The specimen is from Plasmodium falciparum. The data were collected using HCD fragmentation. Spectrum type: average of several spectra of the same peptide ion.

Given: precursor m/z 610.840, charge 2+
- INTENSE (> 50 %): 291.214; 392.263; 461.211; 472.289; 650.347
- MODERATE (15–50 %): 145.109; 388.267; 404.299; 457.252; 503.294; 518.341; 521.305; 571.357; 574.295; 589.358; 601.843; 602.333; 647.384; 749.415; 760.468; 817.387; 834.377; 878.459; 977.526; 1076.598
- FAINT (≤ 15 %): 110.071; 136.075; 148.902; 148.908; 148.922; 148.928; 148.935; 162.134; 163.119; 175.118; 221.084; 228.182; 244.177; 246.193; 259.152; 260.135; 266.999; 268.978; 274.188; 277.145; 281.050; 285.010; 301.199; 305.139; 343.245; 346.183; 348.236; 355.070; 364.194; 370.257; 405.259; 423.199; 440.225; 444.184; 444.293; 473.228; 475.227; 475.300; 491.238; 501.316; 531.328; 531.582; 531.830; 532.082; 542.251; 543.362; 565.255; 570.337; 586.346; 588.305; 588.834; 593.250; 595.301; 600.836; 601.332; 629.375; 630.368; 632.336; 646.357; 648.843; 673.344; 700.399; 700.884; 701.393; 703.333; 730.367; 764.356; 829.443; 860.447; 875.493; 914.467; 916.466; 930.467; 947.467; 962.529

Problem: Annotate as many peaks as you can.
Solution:
- y_1+, 291.21
- y_2+, 404.30
- y_3+, 518.34
- y_4+, 647.38
- y_5+, 760.47
- y_6+, 875.49
- y_7+, 962.53
- b_1+, 259.15
- b_2+, 346.18
- b_3+, 461.21
- b_4+, 574.30
- b_5+, 703.33
- b_6+, 817.39
- b_7+, 930.47
- y_1-NH3+, 274.19
- y_3-NH3+, 501.32
- y_4-H2O+, 629.38
- b_3-NH3+, 444.18
- cleaved tag, 145.11
- y_4-H2O+ isotope, 630.37

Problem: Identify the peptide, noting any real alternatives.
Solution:
1. (+144.10)-NSDIENIK(+144.10), confident

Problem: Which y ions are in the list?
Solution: y1, y2, y3, y4, y5, y6 and y7.

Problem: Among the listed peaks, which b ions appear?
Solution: b1, b2, b3, b4, b5, b6 and b7.